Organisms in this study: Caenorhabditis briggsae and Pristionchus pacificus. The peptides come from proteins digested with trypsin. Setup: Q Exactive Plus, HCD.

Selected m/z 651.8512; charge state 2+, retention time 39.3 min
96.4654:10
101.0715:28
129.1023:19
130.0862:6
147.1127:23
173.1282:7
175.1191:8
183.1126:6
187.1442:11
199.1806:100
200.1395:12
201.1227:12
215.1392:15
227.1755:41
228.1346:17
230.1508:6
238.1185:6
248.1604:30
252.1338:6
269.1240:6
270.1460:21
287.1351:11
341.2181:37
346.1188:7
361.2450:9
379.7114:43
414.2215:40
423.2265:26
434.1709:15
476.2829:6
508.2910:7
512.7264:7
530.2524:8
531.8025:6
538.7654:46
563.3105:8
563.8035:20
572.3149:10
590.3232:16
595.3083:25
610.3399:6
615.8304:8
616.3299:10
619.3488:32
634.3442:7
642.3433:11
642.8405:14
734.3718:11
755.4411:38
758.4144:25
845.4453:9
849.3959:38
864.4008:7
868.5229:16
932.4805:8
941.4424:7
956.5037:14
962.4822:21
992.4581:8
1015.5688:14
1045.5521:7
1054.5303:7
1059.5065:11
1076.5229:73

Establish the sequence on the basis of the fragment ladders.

The neutral mass calculated from the precursor m/z 651.8512 and charge 2+ is 1301.688 Da.

y series, C-terminal end first, starting from the mass of water plus a proton (19.018):
y1 147.1127: +128.0949 = K
y? 476.2829: +329.1702 = a stretch of undetermined residues
y? 734.3718: +258.0889 = possibly E + E
y? 849.3959: +115.0241 = D
y? 962.4822: +113.0863 = L/I
y? 1076.5229: +114.0407 = N
Last y -> MH+ (whole peptide): 226.17 = possibly L/I + L/I

b ladder as read from the N-terminus, with a proton (1.007) as the base:
b2 227.1755: +226.1682 = possibly L/I + L/I
b3 341.2181: +114.0426 = N

These steps get as far as [gap 226.1682]NLD[gap 258.0889][gap 329.1702]K, leaving the gaps open. L stands for leucine or isoleucine, which have the same mass.

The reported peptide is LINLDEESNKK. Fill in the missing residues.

226.1682 = LI (calculated 226.168)
258.0889 = EE (calculated 258.085)
329.1702 = SNK (calculated 329.170)
Peptide mass: 1301.683 Da (calculated).

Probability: 99%
Annotation: 147.1127: y1; 476.2829: y4; 734.3718: y6; 849.3959: y7; 962.4822: y8; 1076.5229: y9; 538.7654: y9²⁺; 595.3083: y10²⁺; 227.1755: b2; 341.2181: b3; 129.1023: y1-H2O; 130.0862: y1-NH3; 530.2524: y9-NH3²⁺; 199.1806: a2; 642.8405: prec-H2O²⁺; 200.1395: IN-CO internal; 228.1346: IN internal